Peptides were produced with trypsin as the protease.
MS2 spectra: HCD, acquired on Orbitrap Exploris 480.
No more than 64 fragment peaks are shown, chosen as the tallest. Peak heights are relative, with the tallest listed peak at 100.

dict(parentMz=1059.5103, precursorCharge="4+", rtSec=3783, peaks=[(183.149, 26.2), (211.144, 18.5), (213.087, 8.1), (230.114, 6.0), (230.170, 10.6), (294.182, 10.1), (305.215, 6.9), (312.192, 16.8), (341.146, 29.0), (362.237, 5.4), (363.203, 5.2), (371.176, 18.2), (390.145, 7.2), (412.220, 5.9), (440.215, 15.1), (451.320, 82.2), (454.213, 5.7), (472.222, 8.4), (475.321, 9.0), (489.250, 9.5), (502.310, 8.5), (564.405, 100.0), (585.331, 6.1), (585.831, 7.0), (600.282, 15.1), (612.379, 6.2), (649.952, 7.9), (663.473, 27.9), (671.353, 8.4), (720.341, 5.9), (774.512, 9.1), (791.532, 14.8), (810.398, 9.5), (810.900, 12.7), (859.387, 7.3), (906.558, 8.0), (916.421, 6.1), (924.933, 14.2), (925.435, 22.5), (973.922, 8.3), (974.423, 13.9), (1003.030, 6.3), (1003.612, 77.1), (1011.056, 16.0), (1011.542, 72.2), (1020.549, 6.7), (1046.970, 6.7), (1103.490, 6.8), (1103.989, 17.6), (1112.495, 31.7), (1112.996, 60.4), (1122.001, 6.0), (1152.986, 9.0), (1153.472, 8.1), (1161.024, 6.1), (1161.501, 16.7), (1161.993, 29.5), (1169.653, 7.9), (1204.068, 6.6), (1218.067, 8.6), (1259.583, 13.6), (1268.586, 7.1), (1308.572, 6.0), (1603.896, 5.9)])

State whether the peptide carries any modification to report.
Yes. Modification entry: a TMTpro tag on the N-terminus, phosphorylation on S8, carbamidomethylation on C15, carbamidomethylation on C23 and a TMTpro tag on K31.

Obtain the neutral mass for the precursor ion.
Neutral mass: 4234.012 Da; formula: (m/z − 1.00728) × 4.

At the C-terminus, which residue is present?
K, lysine.

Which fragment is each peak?
451.320 y(1) | 564.405 y(2) | 663.473 y(3) | 791.532 y(4) | 906.558 y(5) | 1003.612 y(6) | 502.310 y(6)++ | 362.237 b(1) | 475.321 b(2) | 612.379 b(3) | 720.341 b(10)++ | 859.387 b(12)++ | 973.922 b(14)++ | 774.512 y(4)-NH3 | 1169.653 b(8)-H3PO4 | 585.331 b(8)-H3PO4++ | 671.353 b(10)-H3PO4++ | 810.398 b(12)-H3PO4++ | 924.933 b(14)-H3PO4++ | 1112.495 b(17)-H3PO4++ | 1161.024 b(18)-H3PO4++ | 1308.572 b(20)-NH3++ | 183.149 int(PI-CO) | 211.144 int(PI) | 213.087 int(PD) | 230.114 int(TQ) | 294.182 int(PIT-H2O) | 312.192 int(PIT) | 341.146 int(QPD) | 371.176 int(PLC[+57.0215]) | 390.145 int(C[+57.0215]TQ) | 440.215 int(PDQV) | 472.222 int(TPLC[+57.0215]) | 600.282 int(PLC[+57.0215]TQ) | 305.215 whole tag | 585.831 b(8)-H3PO4++ iso1 | 810.900 b(12)-H3PO4++ iso1 | 925.435 b(14)-H3PO4++ iso1 | 974.423 b(14)++ iso1 | 1112.996 b(17)-H3PO4++ iso1

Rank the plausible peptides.
#1 [+304.2071]-GIHNFRAS[+79.9663]GDYDNDC[+57.0215]TNPITPLC[+57.0215]TQPDQVIK[+304.2071]: 99%

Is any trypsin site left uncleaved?
No cut occurred after R6, so the count is 1.